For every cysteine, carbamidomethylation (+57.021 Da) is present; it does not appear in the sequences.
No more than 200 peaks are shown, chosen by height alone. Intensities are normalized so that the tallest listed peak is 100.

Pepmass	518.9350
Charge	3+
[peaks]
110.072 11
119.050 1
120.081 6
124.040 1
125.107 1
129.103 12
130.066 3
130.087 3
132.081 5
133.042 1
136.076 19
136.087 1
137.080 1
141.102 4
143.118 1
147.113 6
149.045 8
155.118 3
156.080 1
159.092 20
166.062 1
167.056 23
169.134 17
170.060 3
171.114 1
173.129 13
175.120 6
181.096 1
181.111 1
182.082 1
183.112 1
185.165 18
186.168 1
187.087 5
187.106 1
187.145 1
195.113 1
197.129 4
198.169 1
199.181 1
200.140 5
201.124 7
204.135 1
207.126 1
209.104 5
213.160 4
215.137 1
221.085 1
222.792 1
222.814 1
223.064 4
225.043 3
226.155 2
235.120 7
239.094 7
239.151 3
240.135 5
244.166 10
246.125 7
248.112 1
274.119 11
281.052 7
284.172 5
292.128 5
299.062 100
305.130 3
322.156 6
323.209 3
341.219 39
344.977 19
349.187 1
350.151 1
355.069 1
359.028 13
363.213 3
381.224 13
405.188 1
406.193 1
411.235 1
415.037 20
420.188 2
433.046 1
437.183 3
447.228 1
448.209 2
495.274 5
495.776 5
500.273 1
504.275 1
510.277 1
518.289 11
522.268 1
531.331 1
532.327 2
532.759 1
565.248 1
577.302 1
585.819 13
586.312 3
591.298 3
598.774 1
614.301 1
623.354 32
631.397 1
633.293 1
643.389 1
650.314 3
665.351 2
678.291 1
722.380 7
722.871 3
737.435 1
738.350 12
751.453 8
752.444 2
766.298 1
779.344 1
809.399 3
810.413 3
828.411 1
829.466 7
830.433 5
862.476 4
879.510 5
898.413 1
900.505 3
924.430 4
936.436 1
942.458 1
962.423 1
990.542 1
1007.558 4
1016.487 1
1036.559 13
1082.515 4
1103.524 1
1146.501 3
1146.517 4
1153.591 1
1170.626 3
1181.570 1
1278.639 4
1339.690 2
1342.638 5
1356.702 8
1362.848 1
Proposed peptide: IVPVGM[Oxidation]NYFHPHK - 0.90
PTMs: oxidation on M6
Elemental formula: C73H107N19O17S
Monoisotopic mass: 1553.7813 Da
Bond coverage: 8 of 12
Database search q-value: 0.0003
Protein match: Phospholipid/glycerol acyltransferase domain-containing protein (SMACR_07913, A0A8S8ZN72)
Organism: Sordaria macrospora
Observed mass: 1553.783 Da
Peaks accounted for: 136.076 = Imm-Y | 185.165 = a2 | 381.224 = y3 | 129.103 = y1-H2O | 110.072 = Imm-H | 120.081 = Imm-F | 147.113 = y1 | 1342.638 = y11 | 284.172 = y2 | 1146.517 = y9 | 1278.639 = y11-CH4SO | 1082.515 = y9-CH4SO | 213.160 = b2 | 130.087 = y1-NH3 | 363.213 = y3-H2O | 665.351 = y5 | 942.458 = y7 | 828.411 = y6 | 500.273 = y4-H2O | 565.248 = y9-NH3++ | 137.080 = Imm-Y M+1 | 186.168 = a2 M+1

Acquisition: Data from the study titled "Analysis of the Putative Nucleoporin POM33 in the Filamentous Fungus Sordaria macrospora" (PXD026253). Source species: Sordaria macrospora. Experimental condition: material: mycelium; medium: biomalt maize medium (BMM), liquid; time: 3 days growth; extract: anti-TagRFP-T pulldown, in-gel tryptic digest. Proteolysis: trypsin. Instrument of acquisition: Q Exactive HF. Where isotope peaks gave a fragment's charge, it was converted to its singly charged m/z.